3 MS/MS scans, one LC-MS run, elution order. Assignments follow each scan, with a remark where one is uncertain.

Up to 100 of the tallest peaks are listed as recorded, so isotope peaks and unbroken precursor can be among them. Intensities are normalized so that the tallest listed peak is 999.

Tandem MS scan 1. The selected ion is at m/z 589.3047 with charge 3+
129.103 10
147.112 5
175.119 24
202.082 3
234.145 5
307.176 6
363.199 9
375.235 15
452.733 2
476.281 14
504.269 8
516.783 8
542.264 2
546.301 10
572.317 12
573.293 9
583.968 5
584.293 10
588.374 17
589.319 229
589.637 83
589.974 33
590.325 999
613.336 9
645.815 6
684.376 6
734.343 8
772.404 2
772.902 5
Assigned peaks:
- y1, 175.119
- y5^2+, 307.176
- y3, 363.199
- y8^2+, 452.733
- y4, 476.281
- y9^2+, 516.783
- y5, 613.336
- b11^2+, 645.815
- y6, 684.376
- b6, 734.343
Top candidate: IARDYDKGYAHISTR
Posterior probability: 99%
Molecular formula: C77H120N24O24
Share of listed intensity explained: 6%
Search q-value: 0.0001
Protein: Sulphite reductase hemoprotein, beta subunit (cysI, Q88KB9)
Order not fixed by the main ion series: I1-D6, G8-Y9, S13-T14

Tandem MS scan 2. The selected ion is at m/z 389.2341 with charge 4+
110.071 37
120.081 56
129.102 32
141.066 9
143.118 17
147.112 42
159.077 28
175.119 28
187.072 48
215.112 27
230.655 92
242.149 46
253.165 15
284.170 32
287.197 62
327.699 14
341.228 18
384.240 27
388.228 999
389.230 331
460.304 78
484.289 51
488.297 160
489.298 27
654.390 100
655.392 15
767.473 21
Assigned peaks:
- immonium H, 110.071
- immonium F, 120.081
- y1-H2O, 129.102
- y1, 147.112
- GE-CO internal, 159.077
- GE internal, 187.072
- b2-NH3, 253.165
- y2, 284.170
- y6^2+, 327.699
- b3, 341.228
- y7^2+, 384.240
- parent^4+, 389.230
- a4, 460.304
- y4, 484.289
- b4, 488.297
- b4 isotope, 489.298
- y6, 654.390
- y6 isotope, 655.392
- y7, 767.473
Top candidate: LRAFLGELGLSLHK
Posterior probability: 99%
Molecular formula: C72H120N20O18
Share of listed intensity explained: 47%
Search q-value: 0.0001
Protein: Ribonuclease R (rnr, Q88DE6)
Order not fixed by the main ion series: L1-A3, L5-E7, G9-L10, S11-L12

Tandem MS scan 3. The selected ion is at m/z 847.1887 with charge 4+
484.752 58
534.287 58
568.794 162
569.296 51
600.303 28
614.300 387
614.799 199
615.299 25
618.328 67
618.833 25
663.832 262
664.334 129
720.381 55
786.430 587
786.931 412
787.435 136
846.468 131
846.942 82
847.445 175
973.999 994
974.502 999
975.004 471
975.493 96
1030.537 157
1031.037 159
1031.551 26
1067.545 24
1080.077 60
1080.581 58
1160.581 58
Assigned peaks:
- b8^2+, 484.752
- b9^2+, 534.287
- b10^2+, 614.300
- b10^2+ isotope, 614.799
- b10^2+ 2nd isotope, 615.299
- b11^2+, 663.832
- b11^2+ isotope, 664.334
- b12^2+, 720.381
- y13^2+, 786.430
- y13^2+ isotope, 786.931
- y13^2+ 2nd isotope, 787.435
- y16^2+, 973.999
- y16^2+ isotope, 974.502
- y16^2+ 2nd isotope, 975.004
- y17^2+, 1030.537
- y17^2+ isotope, 1031.037
- b9, 1067.545
- y18^2+, 1080.077
- y18^2+ isotope, 1080.581
Top candidate: ELFVRHDAVC[+57.0215]VLPYDPARDEVVLIEQFR
Posterior probability: 60%

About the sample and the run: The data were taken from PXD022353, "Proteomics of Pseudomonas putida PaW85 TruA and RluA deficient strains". The sample was prepared from Pseudomonas putida KT2440. Sample details: strain: PaW85 (KT2440 isogenic); material: whole cells; genotype: truA deletion; medium: M9 glucose + casamino acids; time: mid-log phase. Protein cleavage by trypsin. MS used: LTQ Orbitrap XL.